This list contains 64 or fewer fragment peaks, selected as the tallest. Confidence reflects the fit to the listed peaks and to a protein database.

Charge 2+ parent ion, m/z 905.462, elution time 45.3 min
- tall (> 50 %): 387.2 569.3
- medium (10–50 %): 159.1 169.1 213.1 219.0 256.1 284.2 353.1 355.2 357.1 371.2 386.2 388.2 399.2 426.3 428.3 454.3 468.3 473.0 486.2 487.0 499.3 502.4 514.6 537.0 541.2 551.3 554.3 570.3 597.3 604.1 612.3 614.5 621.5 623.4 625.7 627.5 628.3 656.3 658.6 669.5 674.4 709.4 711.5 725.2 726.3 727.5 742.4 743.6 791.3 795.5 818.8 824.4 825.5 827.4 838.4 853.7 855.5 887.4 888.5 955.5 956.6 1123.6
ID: WAQIQDIPWAVDPASI [firm]
Mods: none
Calculated mass: 1808.9097 Da
Measured neutral mass: 1808.909 Da
Residues the ladder does not order: W1-Q3, P8-V11, P13-A14, S15-I16
Ion assignments:
219.0  y2
387.2  y4
502.4  y5
955.5  y9
386.2  b3
499.3  b4
627.5  b5
742.4  b6
855.5  b7
838.4  b7-NH3
827.4  a7
388.2  y4 isotope
743.6  b6 isotope
956.6  y9 isotope

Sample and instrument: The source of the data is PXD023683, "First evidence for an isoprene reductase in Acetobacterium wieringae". Sample conditions: organism: enrichment culture (Acetobacterium wieringae and Comamonas sp.); material: cells; medium: H2/bicarbonate minimal medium; treatment: no isoprene; time: 10 days. The protease used was trypsin. The spectra come from Orbitrap Fusion Lumos, and fragmentation was by HCD. Fragment tolerance: 0.5 m/z.